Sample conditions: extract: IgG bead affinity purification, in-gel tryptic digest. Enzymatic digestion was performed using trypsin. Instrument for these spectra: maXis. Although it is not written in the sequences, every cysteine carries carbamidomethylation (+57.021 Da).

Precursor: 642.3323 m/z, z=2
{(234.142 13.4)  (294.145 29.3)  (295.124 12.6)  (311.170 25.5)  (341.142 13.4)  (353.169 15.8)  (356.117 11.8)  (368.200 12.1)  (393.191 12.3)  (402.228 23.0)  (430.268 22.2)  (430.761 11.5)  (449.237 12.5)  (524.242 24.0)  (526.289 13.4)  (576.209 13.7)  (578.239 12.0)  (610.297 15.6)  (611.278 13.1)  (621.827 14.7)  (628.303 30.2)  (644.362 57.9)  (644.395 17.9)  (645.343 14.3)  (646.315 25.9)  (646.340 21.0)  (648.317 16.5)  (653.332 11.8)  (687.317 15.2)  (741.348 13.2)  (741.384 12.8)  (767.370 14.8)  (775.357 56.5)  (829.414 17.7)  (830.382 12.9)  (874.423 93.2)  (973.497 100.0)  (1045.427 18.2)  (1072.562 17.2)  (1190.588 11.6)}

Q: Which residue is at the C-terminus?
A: Arginine, symbol R.

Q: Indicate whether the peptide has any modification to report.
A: Nope.

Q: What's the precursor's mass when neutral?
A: Take the m/z, subtract 1.00728, multiply what remains by 2, and you get 1282.650 Da.

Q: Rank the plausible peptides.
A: NPVVVENELDR (confidence 0.99)

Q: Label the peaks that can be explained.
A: b3-NH3 294.145; b3 311.170; y5-H2O 628.303; y5 646.315; y6 775.357; y7 874.423; y8 973.497; y9 1072.562

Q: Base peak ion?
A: That peak, m/z 973.497, is y8: the last 8 residues (VVENELDR), charge 1+.

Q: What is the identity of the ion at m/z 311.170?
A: m/z 311.170 is assigned as b3, that is, the first 3 residues (NPV), charge 1+.

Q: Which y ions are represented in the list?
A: y5, y6, y7, y8 and y9.

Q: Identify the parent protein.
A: Kinesin-like protein KIN-7O (KIN7O, F4J2K4), residues 529 to 539 (shared; other genes: 4).